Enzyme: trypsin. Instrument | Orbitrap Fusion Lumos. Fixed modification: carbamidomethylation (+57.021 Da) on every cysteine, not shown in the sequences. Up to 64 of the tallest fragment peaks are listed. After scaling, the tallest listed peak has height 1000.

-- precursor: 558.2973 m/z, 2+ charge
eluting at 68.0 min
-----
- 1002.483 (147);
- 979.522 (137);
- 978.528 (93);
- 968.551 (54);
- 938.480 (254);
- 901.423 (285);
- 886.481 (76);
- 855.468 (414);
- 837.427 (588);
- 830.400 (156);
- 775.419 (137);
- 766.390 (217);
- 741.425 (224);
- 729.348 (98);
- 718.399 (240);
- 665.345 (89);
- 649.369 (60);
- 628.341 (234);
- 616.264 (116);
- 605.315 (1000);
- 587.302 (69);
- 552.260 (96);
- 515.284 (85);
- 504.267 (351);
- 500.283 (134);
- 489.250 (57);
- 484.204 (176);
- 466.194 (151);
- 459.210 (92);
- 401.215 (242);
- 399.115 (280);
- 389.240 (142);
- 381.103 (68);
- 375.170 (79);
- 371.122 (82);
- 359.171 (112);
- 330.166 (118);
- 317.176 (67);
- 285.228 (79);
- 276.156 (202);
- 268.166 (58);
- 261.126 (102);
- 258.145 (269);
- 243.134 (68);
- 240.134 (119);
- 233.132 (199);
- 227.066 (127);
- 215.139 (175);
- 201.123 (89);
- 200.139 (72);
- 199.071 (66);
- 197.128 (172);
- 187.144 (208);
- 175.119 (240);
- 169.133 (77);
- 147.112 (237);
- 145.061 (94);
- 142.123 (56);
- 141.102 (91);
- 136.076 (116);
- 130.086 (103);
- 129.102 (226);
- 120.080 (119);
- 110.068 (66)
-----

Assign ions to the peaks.
175.119 y1+, 197.128 b2-CH4SO+, 233.132 a2+, 261.126 b2+, 375.170 b3+, 401.215 y3+, 500.283 y4+, 628.341 y5+, 741.425 y6+, 855.468 y7+, 968.551 y8+

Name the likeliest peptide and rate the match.
1. M[Oxidation]LNIQVPER | firm